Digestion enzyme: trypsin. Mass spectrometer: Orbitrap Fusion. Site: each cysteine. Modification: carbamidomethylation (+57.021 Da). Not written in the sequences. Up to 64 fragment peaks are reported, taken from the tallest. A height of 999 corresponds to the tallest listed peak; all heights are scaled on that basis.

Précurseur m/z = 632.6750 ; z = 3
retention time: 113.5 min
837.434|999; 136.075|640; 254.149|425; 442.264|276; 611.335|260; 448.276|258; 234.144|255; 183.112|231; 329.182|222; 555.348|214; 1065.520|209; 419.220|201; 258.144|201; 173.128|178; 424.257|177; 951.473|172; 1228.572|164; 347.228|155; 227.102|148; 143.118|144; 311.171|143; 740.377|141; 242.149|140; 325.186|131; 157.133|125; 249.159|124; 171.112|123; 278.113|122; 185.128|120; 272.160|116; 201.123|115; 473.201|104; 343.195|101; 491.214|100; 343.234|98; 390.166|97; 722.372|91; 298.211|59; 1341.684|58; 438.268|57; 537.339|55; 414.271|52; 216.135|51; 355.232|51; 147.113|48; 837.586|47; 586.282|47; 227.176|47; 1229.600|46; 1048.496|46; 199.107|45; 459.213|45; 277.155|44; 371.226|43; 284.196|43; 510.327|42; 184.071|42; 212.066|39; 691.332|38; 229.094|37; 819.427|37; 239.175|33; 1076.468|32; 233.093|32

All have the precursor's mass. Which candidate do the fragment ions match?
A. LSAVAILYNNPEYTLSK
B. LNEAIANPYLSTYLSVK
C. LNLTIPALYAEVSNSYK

It is A, LSAVAILYNNPEYTLSK. Per candidate, the matched b and y ions number 16 for A, 1 for B and 5 for C.

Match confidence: almost certain
Peak labels: imm. Y at 136.075, AV-CO internal at 143.118, y1 at 147.113, AI-CO internal at 157.133, AV internal at 171.112, a2 at 173.128, b2-H2O at 183.112, AI internal at 185.128, PE-CO internal at 199.107, b2 at 201.123, y2-H2O at 216.135, PE internal at 227.102, IL internal at 227.176, NN internal at 229.094, y2 at 234.144, AVA internal at 242.149, LY-CO internal at 249.159, b3-H2O at 254.149, SAV internal at 258.144, b3 at 272.160, LY internal at 277.155, YN internal at 278.113, VAI internal at 284.196, AIL internal at 298.211, SAVA internal at 329.182, a4 at 343.234, y3 at 347.228, AVAI internal at 355.232, b4 at 371.226, PEY internal at 390.166, a5 at 414.271, y7^2 at 419.220, b5-H2O at 424.257, b5 at 442.264, y4 at 448.276, PEYT internal at 491.214, b6-H2O at 537.339, b6 at 555.348, y5 at 611.335, PEYTLS internal at 691.332, y6-H2O at 722.372, y6 at 740.377, y7-H2O at 819.427, y7 at 837.434, y8 at 951.473, y9-NH3 at 1048.496, y9 at 1065.520, y10 at 1228.572